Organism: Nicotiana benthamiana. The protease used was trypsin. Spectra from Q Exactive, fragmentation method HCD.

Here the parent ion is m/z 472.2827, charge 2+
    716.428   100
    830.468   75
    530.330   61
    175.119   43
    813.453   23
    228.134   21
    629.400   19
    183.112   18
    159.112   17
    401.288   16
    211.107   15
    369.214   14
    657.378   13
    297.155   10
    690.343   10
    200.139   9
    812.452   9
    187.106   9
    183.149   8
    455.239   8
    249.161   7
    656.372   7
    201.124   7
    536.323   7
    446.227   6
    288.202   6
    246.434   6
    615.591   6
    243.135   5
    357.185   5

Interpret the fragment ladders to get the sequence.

Precursor (2+) at m/z 472.2827: neutral mass 942.551 Da.

y ladder from the C-terminus, baseline water + proton = 19.018:
y1 175.119: +156.101 = R
y2 288.202: +113.083 = L/I
y3 401.288: +113.086 = L/I
y4 530.330: +129.042 = E
y5 629.400: +99.070 = V
y6 716.428: +87.028 = S
y7 830.468: +114.040 = N
Last y -> MH+ (whole peptide): 113.09 = L/I

The b ions, taken from the N-terminus, build up from a proton (1.007):
b2 228.134: +227.127 = possibly A + R, or L/I + N, or Q + V (order not shown)
b 656.372: +428.238 = unidentified residues
Between the last b ion and the whole peptide (MH+ - H2O): 269.18 = possibly L/I + R (order not shown)

With a calculated mass of 942.550 Da, INSVELIR is the matched peptide. The masses do not tell L from I, so that choice is not read from the ladders.

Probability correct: 0.99
Fragment ions: 159.112 [int(SV-CO)], 175.119 [y1], 187.106 [int(SV)], 200.139 [a2], 211.107 [b2-NH3], 228.134 [b2], 243.135 [int(EL)], 288.202 [y2], 297.155 [b3-H2O], 401.288 [y3], 530.330 [y4], 629.400 [y5], 656.372 [b6], 716.428 [y6], 812.452 [y7-H2O], 813.453 [y7-NH3], 830.468 [y7]